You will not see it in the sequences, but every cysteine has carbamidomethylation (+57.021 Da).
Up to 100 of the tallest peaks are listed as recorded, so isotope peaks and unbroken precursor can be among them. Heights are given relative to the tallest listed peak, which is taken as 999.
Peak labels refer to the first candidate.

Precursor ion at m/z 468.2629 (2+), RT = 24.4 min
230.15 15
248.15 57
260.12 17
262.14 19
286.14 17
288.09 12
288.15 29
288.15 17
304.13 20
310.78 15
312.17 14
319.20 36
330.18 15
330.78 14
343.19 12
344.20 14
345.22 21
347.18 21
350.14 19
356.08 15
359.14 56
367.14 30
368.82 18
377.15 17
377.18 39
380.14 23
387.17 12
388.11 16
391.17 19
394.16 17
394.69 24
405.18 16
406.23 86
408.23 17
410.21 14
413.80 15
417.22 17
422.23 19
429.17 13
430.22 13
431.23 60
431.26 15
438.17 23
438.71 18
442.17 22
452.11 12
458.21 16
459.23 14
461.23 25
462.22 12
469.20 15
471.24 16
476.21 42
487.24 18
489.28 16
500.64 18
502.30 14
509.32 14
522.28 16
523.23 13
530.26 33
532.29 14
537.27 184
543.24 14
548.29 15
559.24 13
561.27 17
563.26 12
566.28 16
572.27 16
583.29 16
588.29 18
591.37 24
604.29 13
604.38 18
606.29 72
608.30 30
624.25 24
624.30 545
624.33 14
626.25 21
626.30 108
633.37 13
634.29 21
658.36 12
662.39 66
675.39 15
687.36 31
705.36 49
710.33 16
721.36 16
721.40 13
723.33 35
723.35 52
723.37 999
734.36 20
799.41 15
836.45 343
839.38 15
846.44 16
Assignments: y(3) = 319.20; y(4) = 406.23; y(5) = 537.27; y(6) = 624.30; y(7) = 723.37; y(8) = 836.45; y(2)-18 = 230.15; y(6)-18 = 606.29; y(7)-18 = 705.36; int(SAT) = 260.12; int(SMSA) = 377.15; int(VSMS) = 405.18; int(LVSM) = 431.23
Candidates:
1. VLVSMSATK - 0.99
Formula: C40H74N10O13S
Error: -4.8 ppm
Intensity explained: 57%
Bonds covered: 6 of 8
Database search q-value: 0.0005
Protein's organism: Caulobacter vibrioides
Neutral mass: 934.511 Da

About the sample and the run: Biological source: Caulobacter vibrioides NA1000. The peptides result from digestion with trypsin. The mass spectrometer was timsTOF Pro.